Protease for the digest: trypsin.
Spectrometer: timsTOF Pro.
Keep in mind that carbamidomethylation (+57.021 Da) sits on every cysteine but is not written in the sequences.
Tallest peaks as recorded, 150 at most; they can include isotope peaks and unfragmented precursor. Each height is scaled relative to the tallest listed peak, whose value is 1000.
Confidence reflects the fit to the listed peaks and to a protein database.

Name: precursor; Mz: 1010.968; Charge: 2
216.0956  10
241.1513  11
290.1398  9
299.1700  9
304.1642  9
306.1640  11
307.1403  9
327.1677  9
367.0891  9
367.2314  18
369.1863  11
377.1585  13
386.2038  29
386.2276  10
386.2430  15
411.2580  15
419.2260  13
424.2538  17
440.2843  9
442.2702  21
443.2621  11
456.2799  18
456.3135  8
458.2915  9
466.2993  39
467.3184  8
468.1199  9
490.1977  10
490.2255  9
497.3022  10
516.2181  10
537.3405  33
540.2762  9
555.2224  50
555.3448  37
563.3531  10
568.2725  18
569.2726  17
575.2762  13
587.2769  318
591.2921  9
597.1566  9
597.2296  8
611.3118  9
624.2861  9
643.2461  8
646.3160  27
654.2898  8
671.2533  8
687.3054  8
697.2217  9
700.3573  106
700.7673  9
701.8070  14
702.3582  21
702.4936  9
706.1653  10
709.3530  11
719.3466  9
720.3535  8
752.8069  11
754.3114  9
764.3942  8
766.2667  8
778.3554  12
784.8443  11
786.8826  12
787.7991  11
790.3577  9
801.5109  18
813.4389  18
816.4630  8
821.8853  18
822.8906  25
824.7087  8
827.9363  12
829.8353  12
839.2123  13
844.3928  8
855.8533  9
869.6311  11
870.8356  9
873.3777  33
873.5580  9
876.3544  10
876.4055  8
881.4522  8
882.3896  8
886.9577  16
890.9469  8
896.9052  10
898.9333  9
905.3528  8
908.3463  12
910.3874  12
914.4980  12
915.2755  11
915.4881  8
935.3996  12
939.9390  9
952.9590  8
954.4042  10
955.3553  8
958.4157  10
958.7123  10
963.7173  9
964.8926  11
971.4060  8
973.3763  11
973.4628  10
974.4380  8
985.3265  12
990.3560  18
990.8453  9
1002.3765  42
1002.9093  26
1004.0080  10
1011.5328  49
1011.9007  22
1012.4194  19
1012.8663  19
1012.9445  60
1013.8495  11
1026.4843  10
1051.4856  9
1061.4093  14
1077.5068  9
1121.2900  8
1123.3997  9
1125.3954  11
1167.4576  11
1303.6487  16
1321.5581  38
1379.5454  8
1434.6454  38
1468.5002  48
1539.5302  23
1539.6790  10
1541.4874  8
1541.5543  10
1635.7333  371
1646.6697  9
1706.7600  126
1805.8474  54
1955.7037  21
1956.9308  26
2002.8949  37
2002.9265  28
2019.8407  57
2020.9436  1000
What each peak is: 304.1642 is y(2) | 490.2255 is y(4) | 587.2769 is y(5) | 700.3573 is y(6) | 813.4389 is y(7) | 914.4980 is y(8) | 1635.7333 is y(14) | 1706.7600 is y(15) | 1805.8474 is y(16) | 216.0956 is b(2) | 386.2038 is b(4) | 611.3118 is b(6) | 873.3777 is b(8) | 1321.5581 is b(12) | 1434.6454 is b(13) | 299.1700 is internal-QVA
Suggested sequence: SQVAPQDM[Oxidation]SM[Oxidation]TLLPGEER (prob. 90%)
PTMs: oxidation on M8 and oxidation on M10
Monoisotopic mass: 2019.9241 Da
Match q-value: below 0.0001
Neutral mass: 2019.921 Da
Order taken from the database: S1-Q2, P5-Q6, D7-M8, S9-M10, G15-E16, E17-R18